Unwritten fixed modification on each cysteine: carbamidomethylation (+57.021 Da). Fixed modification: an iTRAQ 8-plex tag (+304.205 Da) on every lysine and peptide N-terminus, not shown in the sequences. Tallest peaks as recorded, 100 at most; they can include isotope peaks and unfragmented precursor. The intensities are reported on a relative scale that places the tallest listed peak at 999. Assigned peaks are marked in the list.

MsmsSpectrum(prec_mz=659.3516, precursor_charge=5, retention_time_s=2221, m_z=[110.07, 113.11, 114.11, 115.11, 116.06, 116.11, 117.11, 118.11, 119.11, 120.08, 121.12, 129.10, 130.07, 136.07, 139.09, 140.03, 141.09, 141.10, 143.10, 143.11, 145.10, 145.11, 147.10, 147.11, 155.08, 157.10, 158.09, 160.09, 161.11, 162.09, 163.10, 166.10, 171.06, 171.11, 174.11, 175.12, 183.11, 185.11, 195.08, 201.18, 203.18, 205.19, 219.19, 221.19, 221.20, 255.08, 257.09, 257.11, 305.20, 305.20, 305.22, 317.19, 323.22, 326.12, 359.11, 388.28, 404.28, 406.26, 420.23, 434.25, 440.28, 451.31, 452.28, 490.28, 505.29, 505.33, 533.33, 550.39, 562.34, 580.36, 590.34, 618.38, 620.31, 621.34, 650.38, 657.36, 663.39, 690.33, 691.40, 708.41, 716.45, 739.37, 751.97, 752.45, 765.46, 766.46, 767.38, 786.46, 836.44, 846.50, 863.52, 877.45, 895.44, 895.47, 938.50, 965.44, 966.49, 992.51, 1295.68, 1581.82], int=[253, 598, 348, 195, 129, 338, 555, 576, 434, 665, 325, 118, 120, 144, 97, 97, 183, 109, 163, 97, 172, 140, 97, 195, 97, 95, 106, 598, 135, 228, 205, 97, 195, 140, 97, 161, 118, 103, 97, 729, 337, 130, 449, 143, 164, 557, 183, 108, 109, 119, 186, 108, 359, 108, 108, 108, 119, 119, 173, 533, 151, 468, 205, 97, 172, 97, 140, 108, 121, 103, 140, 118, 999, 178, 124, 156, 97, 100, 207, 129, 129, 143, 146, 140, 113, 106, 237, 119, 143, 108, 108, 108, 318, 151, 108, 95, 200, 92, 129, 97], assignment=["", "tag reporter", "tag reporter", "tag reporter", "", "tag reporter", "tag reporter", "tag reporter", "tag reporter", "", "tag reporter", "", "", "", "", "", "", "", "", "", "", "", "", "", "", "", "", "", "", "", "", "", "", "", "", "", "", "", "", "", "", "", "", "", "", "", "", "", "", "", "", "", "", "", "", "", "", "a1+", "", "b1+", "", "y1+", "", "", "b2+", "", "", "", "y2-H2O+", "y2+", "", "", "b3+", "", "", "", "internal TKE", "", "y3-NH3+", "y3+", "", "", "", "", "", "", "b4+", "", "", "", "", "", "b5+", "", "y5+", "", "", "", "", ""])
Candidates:
- EADFQAVDNEVGLTKEETQEK | near certain
PTMs: only the fixed ones
Mass error: -0.7 ppm
Bonds covered: 9 of 20
Species: Mus musculus

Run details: Source organism: Mus musculus. Experimental condition: material: cultured fibroblast cells; time: 24 h treatment; medium: DMEM with 10% fetal bovine serum; mixed in run: normal NIH-3T3 and Ras-transformed NIH-3T3 cells treated with vehicle (DMSO), geldanamycin, PU-H71 or pochoxime A. Proteolytic enzyme: trypsin. Instrument = TripleTOF 5600.